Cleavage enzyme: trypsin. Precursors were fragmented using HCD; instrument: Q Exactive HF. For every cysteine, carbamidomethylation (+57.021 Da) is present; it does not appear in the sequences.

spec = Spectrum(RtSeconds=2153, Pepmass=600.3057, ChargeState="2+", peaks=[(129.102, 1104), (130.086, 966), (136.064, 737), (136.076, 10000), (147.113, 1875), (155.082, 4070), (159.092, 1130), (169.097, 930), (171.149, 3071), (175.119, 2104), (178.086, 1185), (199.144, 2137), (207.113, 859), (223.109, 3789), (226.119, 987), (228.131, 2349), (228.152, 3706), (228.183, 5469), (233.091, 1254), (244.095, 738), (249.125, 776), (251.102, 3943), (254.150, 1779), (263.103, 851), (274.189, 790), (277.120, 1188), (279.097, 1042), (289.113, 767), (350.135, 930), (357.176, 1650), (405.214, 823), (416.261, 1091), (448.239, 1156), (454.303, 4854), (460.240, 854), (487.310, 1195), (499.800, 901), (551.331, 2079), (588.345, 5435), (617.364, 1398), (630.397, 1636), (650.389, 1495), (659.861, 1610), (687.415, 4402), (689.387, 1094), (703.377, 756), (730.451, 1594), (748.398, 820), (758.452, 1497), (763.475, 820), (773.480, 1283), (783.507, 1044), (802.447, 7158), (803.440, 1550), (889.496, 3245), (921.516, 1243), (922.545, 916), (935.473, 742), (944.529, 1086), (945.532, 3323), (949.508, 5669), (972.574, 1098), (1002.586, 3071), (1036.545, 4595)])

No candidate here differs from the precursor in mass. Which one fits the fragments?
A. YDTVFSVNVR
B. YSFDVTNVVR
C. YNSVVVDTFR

YSFDVTNVVR, choice B. The number of matched b and y ions is 5 for A, 8 for B and 2 for C.

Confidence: 0.99
Peaks accounted for:
* 136.076 = immonium Y
* 175.119 = y1
* 223.109 = a2
* 233.091 = b2-H2O
* 251.102 = b2
* 274.189 = y2
* 350.135 = int SFD
* 588.345 = y5
* 687.415 = y6
* 802.447 = y7
* 949.508 = y8
* 1036.545 = y9